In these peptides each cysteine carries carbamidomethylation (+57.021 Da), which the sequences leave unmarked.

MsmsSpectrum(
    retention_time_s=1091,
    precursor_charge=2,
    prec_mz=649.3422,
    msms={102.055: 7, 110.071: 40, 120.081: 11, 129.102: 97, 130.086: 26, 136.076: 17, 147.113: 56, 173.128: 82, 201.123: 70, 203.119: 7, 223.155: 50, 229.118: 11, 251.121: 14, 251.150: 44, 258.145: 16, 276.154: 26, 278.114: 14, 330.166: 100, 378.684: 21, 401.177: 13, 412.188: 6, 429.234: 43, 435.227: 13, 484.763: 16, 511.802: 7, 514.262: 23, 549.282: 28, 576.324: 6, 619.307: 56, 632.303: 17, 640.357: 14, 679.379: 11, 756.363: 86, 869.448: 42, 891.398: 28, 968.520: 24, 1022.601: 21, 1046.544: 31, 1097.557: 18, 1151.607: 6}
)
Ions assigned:
- 147.113: y1
- 276.154: y2
- 619.307: y6
- 756.363: y7
- 378.684: y7++
- 869.448: y8
- 435.227: y8++
- 968.520: y9
- 484.763: y9++
- 1097.557: y10
- 549.282: y10++
- 201.123: b2
- 330.166: b3
- 429.234: b4
- 679.379: b6
- 129.102: y1-H2O
- 130.086: y1-NH3
- 258.145: y2-H2O
- 173.128: a2
- 223.155: internal IH-CO
- 229.118: internal EV
- 251.150: internal IH
- 102.055: imm. E
- 110.071: imm. H
Match: SLEVIHGANTEK
P(correct): 99%
Formula: C55H92N16O20; Calculated mass: 1296.6674 Da; Error: +1.9 ppm; Intensity explained: 81%; Cleavages seen: 7 of 11; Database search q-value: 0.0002; Source protein: Glutaredoxin 3 (PSYICH_LOCUS1721, A0A9P0CLJ3); Precursor neutral mass: 1296.670 Da

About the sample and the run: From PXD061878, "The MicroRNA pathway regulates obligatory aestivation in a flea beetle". The sample analysed here came from Psylliodes chrysocephalus. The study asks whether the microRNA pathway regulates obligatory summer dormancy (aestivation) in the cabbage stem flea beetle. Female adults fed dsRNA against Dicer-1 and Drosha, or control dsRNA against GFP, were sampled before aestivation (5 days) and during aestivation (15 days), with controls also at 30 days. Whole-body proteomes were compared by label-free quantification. The sample: material: whole body, adult females (pool of 4). Digestion: trypsin. Tandem mass spectra were obtained on Q Exactive by means of HCD fragmentation.